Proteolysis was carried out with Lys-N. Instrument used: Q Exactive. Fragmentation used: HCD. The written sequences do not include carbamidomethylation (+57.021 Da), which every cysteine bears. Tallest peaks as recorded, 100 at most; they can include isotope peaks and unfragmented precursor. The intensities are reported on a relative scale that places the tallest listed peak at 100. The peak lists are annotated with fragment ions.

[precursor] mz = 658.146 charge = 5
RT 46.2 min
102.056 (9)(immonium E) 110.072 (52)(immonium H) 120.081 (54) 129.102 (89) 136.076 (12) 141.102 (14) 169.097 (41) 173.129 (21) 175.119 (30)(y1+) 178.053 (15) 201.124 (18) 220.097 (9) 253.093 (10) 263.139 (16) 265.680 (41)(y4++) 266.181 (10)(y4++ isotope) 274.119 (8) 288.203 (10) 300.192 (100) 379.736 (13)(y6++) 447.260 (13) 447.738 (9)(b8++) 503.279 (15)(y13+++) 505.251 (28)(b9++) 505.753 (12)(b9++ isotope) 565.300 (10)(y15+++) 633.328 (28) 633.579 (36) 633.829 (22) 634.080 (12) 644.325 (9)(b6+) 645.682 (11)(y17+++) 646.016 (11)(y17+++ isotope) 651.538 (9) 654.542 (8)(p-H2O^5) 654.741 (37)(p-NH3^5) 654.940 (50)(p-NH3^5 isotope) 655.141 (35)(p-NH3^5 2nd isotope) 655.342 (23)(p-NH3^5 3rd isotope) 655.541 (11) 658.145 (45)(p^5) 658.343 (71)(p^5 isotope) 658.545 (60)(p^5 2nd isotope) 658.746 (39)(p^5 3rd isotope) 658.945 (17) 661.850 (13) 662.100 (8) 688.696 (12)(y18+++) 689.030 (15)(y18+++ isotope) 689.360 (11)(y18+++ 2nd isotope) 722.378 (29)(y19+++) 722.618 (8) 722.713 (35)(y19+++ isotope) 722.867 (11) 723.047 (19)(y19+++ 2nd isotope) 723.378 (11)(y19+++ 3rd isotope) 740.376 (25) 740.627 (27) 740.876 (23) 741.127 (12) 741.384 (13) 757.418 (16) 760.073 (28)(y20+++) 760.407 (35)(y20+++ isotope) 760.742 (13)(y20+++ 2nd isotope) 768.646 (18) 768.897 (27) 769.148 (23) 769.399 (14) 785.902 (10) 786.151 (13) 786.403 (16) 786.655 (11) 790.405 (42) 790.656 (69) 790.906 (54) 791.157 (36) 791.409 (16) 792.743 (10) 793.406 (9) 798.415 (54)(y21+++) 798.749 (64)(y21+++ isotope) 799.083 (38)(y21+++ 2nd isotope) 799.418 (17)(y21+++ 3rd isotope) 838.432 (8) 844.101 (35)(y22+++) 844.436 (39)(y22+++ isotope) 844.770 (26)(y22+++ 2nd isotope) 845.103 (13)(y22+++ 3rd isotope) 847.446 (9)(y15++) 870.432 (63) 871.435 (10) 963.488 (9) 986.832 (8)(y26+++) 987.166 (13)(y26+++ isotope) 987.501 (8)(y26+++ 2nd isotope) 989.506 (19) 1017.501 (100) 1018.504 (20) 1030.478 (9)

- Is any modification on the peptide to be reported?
  No, none to report.

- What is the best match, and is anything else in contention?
  - KSLADEIHDLTEQLGEGGRNVHEIDKARR (confidence 99%)

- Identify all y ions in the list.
  y1, y4, y6, y13, y15, y17, y18, y19, y20, y21, y22 and y26.